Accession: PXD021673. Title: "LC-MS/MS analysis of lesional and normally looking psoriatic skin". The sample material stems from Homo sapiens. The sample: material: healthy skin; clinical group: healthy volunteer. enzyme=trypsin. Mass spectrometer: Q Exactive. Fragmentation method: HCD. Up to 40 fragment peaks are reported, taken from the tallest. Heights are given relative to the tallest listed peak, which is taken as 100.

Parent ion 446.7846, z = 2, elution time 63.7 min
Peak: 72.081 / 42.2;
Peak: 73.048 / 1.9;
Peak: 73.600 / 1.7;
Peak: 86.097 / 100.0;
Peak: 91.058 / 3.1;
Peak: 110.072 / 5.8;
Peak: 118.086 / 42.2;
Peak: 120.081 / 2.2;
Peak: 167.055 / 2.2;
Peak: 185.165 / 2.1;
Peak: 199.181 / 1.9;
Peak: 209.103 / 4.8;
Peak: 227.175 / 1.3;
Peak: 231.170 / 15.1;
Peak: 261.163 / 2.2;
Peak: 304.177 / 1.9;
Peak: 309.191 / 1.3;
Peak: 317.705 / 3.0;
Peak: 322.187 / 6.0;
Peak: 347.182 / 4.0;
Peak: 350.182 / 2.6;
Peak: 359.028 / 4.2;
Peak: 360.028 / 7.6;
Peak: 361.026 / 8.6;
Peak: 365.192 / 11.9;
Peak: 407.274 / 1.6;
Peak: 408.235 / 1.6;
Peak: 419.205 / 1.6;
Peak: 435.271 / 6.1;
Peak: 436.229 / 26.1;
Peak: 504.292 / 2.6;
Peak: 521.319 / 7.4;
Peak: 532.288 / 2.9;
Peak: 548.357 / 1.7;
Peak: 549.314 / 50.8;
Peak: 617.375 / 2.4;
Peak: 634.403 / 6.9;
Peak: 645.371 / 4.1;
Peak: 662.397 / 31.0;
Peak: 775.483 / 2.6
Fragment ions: y1 118.086; y2 231.170; b3 365.192; b4 436.229; b5 549.314; b6 662.397; b7 775.483; b3-H2O 347.182; b4-NH3 419.205; b5-NH3 532.288; b6-NH3 645.371; a4 408.235; a5 521.319; a6 634.403; internal LI-CO 199.181; internal HA 209.103; internal LI 227.175; internal LHA 322.187; internal LHAL 435.271; Imm-V 72.081; Imm-L/I 86.097; Imm-H 110.072
Possible identities:
* NLHALILV - 98%
Mods: none
Theoretical neutral mass: 891.5542 Da
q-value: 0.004
Source protein: Decorin (DCN, P07585)
Location: 106-113
Protein's organism: Homo sapiens
Termini: one end was not made by the enzyme
Order taken from the database: N1-H3